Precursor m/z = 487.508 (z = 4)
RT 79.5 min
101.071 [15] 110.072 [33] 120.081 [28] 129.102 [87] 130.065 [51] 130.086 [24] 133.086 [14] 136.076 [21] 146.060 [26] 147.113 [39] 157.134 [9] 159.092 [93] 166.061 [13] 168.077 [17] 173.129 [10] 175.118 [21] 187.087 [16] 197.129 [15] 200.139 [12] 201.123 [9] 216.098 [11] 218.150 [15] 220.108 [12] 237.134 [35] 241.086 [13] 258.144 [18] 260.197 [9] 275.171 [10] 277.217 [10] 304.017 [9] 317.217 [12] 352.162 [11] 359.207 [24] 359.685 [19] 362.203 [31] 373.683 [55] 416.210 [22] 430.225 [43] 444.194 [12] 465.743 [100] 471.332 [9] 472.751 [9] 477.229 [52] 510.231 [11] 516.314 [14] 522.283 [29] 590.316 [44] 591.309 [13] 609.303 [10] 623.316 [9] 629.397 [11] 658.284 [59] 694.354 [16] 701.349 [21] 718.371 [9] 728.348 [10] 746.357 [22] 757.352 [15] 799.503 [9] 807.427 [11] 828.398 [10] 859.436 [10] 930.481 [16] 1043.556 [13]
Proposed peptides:
* VHDAVSHIALWQIN(deam)SQK - very strong, 99%
Calculated monoisotopic mass: 1946.0010 Da | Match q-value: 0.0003 | Protein match: Carbon starvation protein A (cstA, A0AAI8QGU2) | Protein positions: 613-629 | Organism: Helicobacter cinaedi | Order taken from the database: V1-H2, A4-S6
Annotation:
m/z 101.071: immonium Q
m/z 110.072: immonium H
m/z 129.102: y1-H2O+
m/z 130.086: y1-NH3+
m/z 147.113: y1+
m/z 159.092: immonium W
m/z 216.098: internal SQ
m/z 237.134: b2+
m/z 258.144: y2-NH3+
m/z 275.171: y2+
m/z 352.162: b3+
m/z 359.685: y6++
m/z 362.203: y3+
m/z 373.683: b7++
m/z 430.225: b8++
m/z 465.743: b9++
m/z 477.229: y4+
m/z 522.283: b10++
m/z 590.316: y5+
m/z 609.303: b6+
m/z 701.349: y6-NH3+
m/z 718.371: y6+
m/z 728.348: b7-H2O+
m/z 746.357: b7+
m/z 859.436: b8+
m/z 930.481: b9+
m/z 1043.556: b10+

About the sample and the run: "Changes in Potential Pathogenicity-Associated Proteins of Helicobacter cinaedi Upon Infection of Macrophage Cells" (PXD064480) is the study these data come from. Taxon: Helicobacter cinaedi CCUG 18818 = ATCC BAA-847. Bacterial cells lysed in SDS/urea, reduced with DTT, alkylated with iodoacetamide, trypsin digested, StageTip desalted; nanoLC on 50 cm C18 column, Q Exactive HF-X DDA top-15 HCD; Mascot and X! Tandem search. Sample conditions: strain: ATCC BAA-847. The sample was digested using trypsin.